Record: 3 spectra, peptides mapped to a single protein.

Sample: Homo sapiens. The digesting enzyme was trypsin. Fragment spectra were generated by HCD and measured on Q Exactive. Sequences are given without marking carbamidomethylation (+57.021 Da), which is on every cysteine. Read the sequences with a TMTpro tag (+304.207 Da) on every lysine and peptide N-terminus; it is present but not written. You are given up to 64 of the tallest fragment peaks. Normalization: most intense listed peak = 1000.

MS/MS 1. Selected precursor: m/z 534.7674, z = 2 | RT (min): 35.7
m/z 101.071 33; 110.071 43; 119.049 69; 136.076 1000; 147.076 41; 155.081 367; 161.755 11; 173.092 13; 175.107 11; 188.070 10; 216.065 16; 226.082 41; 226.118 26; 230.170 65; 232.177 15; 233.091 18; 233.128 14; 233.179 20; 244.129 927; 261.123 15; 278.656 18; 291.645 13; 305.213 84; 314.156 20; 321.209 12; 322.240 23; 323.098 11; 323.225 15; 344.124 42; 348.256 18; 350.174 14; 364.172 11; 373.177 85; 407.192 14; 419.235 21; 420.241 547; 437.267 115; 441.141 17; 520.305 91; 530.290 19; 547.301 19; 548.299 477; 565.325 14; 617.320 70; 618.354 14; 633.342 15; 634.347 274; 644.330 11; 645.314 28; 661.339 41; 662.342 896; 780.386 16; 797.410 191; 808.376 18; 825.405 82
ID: DQNYPGA, probability 0.95
Annotation: 101.071 immonium Q | 136.076 immonium Y | 147.076 y2 | 155.081 internal-PG | 226.118 y3-H2O | 233.128 internal-YP-CO | 244.129 y3 | 261.123 internal-YP | 305.213 whole tag | 407.192 y4 | 420.241 b1 | 520.305 a2 | 530.290 b2-H2O | 548.299 b2 | 634.347 a3 | 644.330 b3-H2O | 645.314 b3-NH3 | 662.342 b3 | 797.410 a4 | 808.376 b4-NH3 | 825.405 b4

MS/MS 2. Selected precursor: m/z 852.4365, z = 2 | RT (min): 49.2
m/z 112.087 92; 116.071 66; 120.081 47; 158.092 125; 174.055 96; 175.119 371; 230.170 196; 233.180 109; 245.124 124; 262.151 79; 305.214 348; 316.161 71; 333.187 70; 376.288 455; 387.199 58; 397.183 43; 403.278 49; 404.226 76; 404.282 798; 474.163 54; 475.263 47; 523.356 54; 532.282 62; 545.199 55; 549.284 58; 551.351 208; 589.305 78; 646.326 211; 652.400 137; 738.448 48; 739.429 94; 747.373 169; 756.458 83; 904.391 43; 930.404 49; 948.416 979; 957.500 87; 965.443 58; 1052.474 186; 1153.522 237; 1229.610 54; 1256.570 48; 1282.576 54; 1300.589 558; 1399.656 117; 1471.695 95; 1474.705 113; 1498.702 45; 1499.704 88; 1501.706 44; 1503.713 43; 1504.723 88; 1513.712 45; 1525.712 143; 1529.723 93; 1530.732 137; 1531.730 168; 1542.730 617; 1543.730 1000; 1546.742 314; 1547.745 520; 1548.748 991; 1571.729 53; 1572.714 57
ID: VFTSW[Dioxidation]TGGGAAASR, probability 0.90
Annotation: 112.087 immonium R-NH3 | 120.081 immonium F | 158.092 y1-NH3 | 175.119 y1 | 245.124 y2-NH3 | 262.151 y2 | 305.214 whole tag | 316.161 y3-NH3 | 333.187 y3 | 376.288 a1 | 387.199 y4-NH3 | 404.226 y4 | 404.282 b1 | 475.263 y5 | 523.356 a2 | 532.282 y6 | 551.351 b2 | 589.305 y7 | 646.326 y8 | 652.400 b3 | 739.429 b4 | 747.373 y9 | 948.416 y10-NH3 | 957.500 b5 | 965.443 y10 | 1052.474 y11 | 1153.522 y12 | 1229.610 b9 | 1282.576 y13-H2O | 1300.589 y13

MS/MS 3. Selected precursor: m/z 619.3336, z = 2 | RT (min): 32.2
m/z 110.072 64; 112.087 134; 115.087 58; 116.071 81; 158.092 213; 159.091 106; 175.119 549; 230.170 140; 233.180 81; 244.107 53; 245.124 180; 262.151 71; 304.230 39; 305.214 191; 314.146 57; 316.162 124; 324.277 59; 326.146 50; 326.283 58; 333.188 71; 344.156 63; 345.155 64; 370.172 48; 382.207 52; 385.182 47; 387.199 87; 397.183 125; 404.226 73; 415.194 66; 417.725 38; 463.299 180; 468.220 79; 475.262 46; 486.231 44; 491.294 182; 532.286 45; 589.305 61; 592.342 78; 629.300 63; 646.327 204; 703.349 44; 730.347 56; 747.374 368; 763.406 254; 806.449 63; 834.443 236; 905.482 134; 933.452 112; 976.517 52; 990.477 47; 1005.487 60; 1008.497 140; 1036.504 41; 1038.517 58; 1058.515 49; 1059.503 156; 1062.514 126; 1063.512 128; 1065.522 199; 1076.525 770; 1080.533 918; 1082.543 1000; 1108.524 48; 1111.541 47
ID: WTGGGAAASR, probability 0.99
Annotation: 112.087 immonium R-NH3 | 158.092 y1-NH3 | 159.091 immonium W | 175.119 y1 | 245.124 y2-NH3 | 262.151 y2 | 305.214 whole tag | 316.162 y3-NH3 | 333.188 y3 | 387.199 y4-NH3 | 404.226 y4 | 463.299 a1 | 475.262 y5 | 491.294 b1 | 532.286 y6 | 589.305 y7 | 592.342 b2 | 629.300 y8-NH3 | 646.327 y8 | 730.347 y9-NH3 | 747.374 y9 | 763.406 b5 | 806.449 a6 | 834.443 b6 | 905.482 b7 | 976.517 b8

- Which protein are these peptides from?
  Protease 1 (P15636, Achromobacter lyticus).

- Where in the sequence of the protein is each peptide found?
  DQNYPGA (343-349), VFTSWTGGGAAASR (435-448), WTGGGAAASR (439-448).

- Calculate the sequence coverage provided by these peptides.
  3% of the sequence (21 out of 653 residues).